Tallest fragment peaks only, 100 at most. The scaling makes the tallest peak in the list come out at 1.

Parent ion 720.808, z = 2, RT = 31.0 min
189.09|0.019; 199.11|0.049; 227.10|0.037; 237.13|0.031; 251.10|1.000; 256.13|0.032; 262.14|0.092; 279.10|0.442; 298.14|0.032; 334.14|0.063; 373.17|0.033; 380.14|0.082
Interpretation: DYTPEM(+15.99)HAAFDK
Confidence in the match: 0.90
Modified residues: oxidation on M6
Calculated monoisotopic mass: 1439.6027 Da
Cleavages seen: 3 of 11
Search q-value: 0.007
Observed mass: 1439.601 Da
Order not fixed by the main ion series: D1-Y2, P4-F10, D11-K12
Marked peaks:
m/z 262.14: y2
m/z 279.10: b2
m/z 380.14: b3
m/z 251.10: a2
m/z 199.11: int(TP)
m/z 227.10: int(PE)
m/z 334.14: int(AFD)

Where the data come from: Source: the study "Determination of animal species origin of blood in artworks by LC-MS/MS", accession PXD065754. Sample conditions: extract: tryptic peptide digest. Digest: trypsin. Recorded on timsTOF HT.